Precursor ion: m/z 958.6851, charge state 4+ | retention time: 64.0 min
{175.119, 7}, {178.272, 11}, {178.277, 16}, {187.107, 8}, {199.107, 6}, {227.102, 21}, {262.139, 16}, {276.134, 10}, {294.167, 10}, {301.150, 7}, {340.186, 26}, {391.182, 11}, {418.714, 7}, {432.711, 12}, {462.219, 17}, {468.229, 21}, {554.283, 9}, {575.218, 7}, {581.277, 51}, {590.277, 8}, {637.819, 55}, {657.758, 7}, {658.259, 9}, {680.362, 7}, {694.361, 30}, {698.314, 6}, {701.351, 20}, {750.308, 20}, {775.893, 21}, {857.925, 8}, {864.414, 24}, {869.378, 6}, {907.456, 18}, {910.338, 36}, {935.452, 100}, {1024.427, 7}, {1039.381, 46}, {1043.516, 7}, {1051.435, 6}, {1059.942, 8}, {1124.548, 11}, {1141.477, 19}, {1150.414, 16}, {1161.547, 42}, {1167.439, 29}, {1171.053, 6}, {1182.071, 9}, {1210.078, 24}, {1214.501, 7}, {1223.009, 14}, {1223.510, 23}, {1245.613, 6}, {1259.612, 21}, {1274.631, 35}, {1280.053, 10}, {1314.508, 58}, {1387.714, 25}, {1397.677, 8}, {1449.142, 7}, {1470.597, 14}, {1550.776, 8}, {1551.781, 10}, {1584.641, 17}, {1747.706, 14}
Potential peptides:
- RHPYFYAPELLYYANK[+58.0055]YNGVFQEC[+57.0215]C[+57.0215]QAEDK [0.70]
Observed mass: 3830.711 Da
Ion assignments: 187.107 is b(3)-H2O++; 199.107 is int(PE-CO); 227.102 is int(PE); 262.139 is y(2); 276.134 is int(FQ); 294.167 is b(2); 301.150 is int(NK[+58.0055]); 340.186 is int(PEL); 391.182 is y(3); 432.711 is b(6)++; 462.219 is y(4); 468.229 is b(7)++; 554.283 is b(4); 575.218 is y(9)-H2O++; 581.277 is b(9)++; 590.277 is y(5); 637.819 is b(10)++; 657.758 is y(10)++; 658.259 is y(10)++ iso1; 694.361 is b(11)++; 701.351 is b(5); 750.308 is y(6); 775.893 is b(12)++; 864.414 is b(6); 907.456 is a(7); 910.338 is y(7); 935.452 is b(7); 1024.427 is y(16)++; 1039.381 is y(8); 1051.435 is y(17)-NH3++; 1059.942 is y(17)++; 1124.548 is b(17)++; 1141.477 is y(18)++; 1150.414 is y(9)-NH3; 1161.547 is b(9); 1167.439 is y(9); 1210.078 is b(19)++; 1214.501 is y(19)-NH3++; 1223.009 is y(19)++; 1223.510 is y(19)++ iso1; 1259.612 is b(20)++; 1274.631 is b(10); 1314.508 is y(10); 1387.714 is b(11); 1449.142 is y(23)++; 1470.597 is y(12); 1550.776 is b(12); 1551.781 is b(12) iso1; 1584.641 is y(13); 1747.706 is y(14)

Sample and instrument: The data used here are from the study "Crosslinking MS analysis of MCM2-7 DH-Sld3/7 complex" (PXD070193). Sample species: Saccharomyces cerevisiae. Sample conditions: run type: fraction series; material: purified MCM2-7 double hexamer-Sld3/Sld7 protein complex; treatment: BS3 crosslinking; dose: 5 mM BS3; extract: tryptic peptides, size exclusion enriched crosslinked peptides; fraction: SEC fraction 7. The protein sample was treated with trypsin for digestion. The experiment used Orbitrap Fusion Lumos as its mass spectrometer.